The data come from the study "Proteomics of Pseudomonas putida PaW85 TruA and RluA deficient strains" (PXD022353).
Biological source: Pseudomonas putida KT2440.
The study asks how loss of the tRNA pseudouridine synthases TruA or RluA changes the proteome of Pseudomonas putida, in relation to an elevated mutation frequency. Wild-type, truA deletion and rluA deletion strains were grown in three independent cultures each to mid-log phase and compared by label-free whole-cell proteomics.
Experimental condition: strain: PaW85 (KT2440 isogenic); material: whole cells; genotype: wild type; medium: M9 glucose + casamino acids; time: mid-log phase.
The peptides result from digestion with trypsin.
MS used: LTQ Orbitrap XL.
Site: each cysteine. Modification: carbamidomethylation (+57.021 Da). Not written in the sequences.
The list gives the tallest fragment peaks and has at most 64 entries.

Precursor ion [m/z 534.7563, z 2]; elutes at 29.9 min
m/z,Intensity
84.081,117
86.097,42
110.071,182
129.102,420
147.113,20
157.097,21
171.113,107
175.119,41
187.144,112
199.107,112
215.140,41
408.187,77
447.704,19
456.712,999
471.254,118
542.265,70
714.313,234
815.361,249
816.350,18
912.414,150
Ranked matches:
#1 GVPTGDTHER: secure
Modifications: none; Elemental formula: C43H69N15O17; Monoisotopic mass: 1067.4996 Da; Mass error: -1.4 ppm; Share of listed intensity explained: 85%; Bond coverage: 5 of 9; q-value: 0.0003; From protein: NUDIX hydrolase (atnUDX, Q88GR8); Organism: Pseudomonas putida; Residues whose order the peaks leave open: G1-V2, G5-D6, T7-E9
Assigned peaks: imm H 110.071, a2 129.102, b2 157.097, int. PT-CO 171.113, y1 175.119, int. PT 199.107, y7^2+ 408.187, b9^2+ 447.704, y8^2+ 456.712, y4 542.265, y6 714.313, y7 815.361, y8 912.414